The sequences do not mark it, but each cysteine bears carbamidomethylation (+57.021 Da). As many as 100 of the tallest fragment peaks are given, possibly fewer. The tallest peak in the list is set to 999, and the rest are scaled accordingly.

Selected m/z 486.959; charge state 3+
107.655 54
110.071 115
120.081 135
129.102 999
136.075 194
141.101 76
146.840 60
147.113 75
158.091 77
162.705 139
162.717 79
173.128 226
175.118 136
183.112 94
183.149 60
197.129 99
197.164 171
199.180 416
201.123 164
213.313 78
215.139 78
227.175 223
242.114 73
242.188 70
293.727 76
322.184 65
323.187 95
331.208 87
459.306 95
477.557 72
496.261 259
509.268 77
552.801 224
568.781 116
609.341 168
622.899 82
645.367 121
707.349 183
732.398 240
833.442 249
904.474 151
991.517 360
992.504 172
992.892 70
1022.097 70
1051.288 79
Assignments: y1 (175.118), y3 (331.208), y4 (459.306), y6 (645.367), y6^2 (323.187), y7 (732.398), y8 (833.442), y9 (904.474), y10 (991.517), y10^2 (496.261), y11^2 (552.801), y12^2 (609.341), b2 (242.188), y1-NH3 (158.091)
Sequence: KLLLSATSGEKGVR [99%]
Molecular formula: C63H115N19O20
Cleavages seen: 10 of 13
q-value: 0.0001
Source protein: RNA-binding protein 28 (RBM28, Q9NW13)
Position in protein: 505-518

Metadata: The sample is from Homo sapiens. Digestion enzyme: trypsin. Run on Orbitrap Exploris 240, fragmented with HCD.